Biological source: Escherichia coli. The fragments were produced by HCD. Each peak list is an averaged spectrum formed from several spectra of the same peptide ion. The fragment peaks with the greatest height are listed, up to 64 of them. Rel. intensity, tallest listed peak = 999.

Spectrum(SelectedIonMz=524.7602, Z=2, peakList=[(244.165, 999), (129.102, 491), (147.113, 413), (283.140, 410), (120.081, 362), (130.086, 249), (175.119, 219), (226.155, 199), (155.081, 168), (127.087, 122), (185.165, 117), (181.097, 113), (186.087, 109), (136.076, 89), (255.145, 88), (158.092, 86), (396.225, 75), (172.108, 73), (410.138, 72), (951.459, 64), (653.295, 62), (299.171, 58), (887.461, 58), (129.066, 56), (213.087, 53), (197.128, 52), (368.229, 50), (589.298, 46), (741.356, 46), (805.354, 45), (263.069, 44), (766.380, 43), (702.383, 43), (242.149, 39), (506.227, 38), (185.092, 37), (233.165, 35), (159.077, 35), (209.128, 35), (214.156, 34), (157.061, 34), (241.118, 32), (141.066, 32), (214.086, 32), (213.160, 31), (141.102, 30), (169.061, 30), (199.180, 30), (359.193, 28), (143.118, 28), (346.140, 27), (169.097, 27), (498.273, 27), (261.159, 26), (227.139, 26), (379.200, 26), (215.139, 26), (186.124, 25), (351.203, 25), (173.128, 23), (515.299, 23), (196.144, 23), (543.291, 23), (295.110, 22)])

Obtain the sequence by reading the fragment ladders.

Charge 2+ and m/z 524.7602 put the neutral mass of the precursor at 1047.506 Da.

We read the y series from the C-terminus, starting from water plus a proton (19.018):
y1 147.113: +128.095 = K
y2 244.165: +97.052 = P
y3 359.193: +115.028 = D
y4 506.227: +147.034 = M(+15.99)
y5 653.295: +147.068 = F
y6 766.380: +113.085 = L/I
y8 951.459: +185.079 = a gap that could be A + N, or G + Q
Going from the last y ion to the whole peptide (MH+): 97.05 = P

Reading the b ions from the N-terminus, with a proton (1.007) as the start:
b2 155.081: +154.074 = a gap that could be G + P
b3 283.140: +128.059 = Q
b4 396.225: +113.085 = L/I
b5 543.291: +147.066 = F
b7 805.354: +262.063 = a gap that could be D + M(+15.99), or M + M
From: last b ion; to: whole peptide (MH+ - H2O); difference: 225.15 = a gap that could be K + P

The complement of y 951.459 lies 57.02 from b 155.081: G

Assigned peptide PGQLFM(+15.99)DPK, theoretical mass 1047.506 Da. Note that the steps do not separate L from I.

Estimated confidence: almost certain, 99%
Peaks accounted for: 120.081 [F immonium] | 127.087 [a2] | 129.102 [y1-H2O] | 130.086 [y1-NH3] | 147.113 [y1] | 155.081 [b2] | 158.092 [GQ-CO internal] | 185.092 [DP-CO internal] | 186.087 [GQ internal] | 213.087 [DP internal] | 214.156 [QL-CO internal] | 226.155 [y2-H2O] | 227.139 [y2-NH3] | 233.165 [LF-CO internal] | 242.149 [QL internal] | 244.165 [y2] | 255.145 [a3] | 261.159 [LF internal] | 263.069 [M(+15.99)D internal] | 283.140 [b3] | 295.110 [FM(+15.99) internal] | 299.171 [GQL internal] | 359.193 [y3] | 368.229 [a4] | 379.200 [b4-NH3] | 396.225 [b4] | 410.138 [FM(+15.99)D internal] | 506.227 [y4] | 515.299 [a5] | 543.291 [b5] | 589.298 [y5-CH4SO] | 653.295 [y5] | 702.383 [y6-CH4SO] | 741.356 [b7-CH4SO] | 766.380 [y6] | 805.354 [b7] | 887.461 [y8-CH4SO] | 951.459 [y8]